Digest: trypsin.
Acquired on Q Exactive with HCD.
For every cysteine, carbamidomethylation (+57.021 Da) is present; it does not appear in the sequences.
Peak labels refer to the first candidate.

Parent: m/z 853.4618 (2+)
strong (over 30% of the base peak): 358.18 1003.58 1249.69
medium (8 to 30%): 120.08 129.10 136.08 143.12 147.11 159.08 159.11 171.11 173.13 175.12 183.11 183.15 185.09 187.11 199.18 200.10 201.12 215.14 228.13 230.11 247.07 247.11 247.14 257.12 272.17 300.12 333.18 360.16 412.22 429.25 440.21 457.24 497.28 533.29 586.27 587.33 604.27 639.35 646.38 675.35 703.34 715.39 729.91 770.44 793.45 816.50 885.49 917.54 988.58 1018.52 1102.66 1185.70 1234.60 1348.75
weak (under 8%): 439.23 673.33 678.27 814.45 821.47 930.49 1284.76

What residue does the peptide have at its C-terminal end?
K, lysine.

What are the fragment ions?
147.11: y1 +K
333.18: y3 +GE
533.29: y5 +SI
646.38: y6 +L
793.45: y7 +F
1003.58: y9 +PL
1102.66: y10 +V
1249.69: y11 +M[Oxidation]
1348.75: y12 +V
159.08: b2 +TG
230.11: b3 +A
358.18: b4 +Q
457.24: b5 +V
604.27: b6 +M[Oxidation]
703.34: b7 +V
129.10: y1-H2O
1284.76: y12-CH4SO
729.91: y13-H2O++
439.23: b5-H2O
440.21: b5-NH3
586.27: b6-H2O
639.35: b7-CH4SO
675.35: a7
143.12: IG-CO internal
171.11: IG internal
173.13: LS-CO internal
183.11: LS-H2O internal
200.10: AQ internal
201.12: LS internal
228.13: QV internal
247.11: VM[Oxidation] internal
257.12: GAQ internal
120.08: immonium F

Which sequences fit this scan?
TGAQVM[Oxidation]VPLFLSIGEK
Est. probability: 0.85
Other candidates: TGAQVM[Oxidation]VPLFISIGEK, 0.15

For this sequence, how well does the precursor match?
Computed m/z 853.4633, giving -1.8 ppm error.

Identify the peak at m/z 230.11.
m/z 230.11, ion b3, the first 3 residues (TGA), charge 1+.